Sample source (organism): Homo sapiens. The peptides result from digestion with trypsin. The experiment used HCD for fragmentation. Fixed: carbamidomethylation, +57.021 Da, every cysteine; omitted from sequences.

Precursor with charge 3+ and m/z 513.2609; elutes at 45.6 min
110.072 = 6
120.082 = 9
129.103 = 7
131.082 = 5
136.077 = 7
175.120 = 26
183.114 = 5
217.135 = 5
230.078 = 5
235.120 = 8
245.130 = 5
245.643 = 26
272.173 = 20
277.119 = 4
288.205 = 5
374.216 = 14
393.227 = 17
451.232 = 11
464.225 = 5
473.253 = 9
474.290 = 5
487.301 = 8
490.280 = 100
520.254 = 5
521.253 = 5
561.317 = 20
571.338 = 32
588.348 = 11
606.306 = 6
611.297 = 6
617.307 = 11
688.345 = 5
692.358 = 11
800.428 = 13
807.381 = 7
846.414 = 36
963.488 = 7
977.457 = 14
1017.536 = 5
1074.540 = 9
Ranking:
1. ASAPHGPLDMAPFAR	99%
Modifications: none; Molecular formula: C68H104N20O19S; Calculated mass: 1536.7507 Da; Precursor mass error: +6.6 ppm; Protein match: Sesquipedalian-1 (PHETA1, Q8N4B1); Location: 212-226
Peaks accounted for:
110.072	immonium H
120.082	immonium F
131.082	a2
175.120	y1
217.135	int(PF-CO)
235.120	int(PH)
245.130	int(PF)
245.643	y4²⁺
393.227	y3
464.225	b5
473.253	y4-NH3
490.280	y4
521.253	b6
561.317	y5
606.306	y11²⁺
617.307	int(PHGPLD)
692.358	y6
807.381	y7
846.414	b9
977.457	b10
1074.540	y10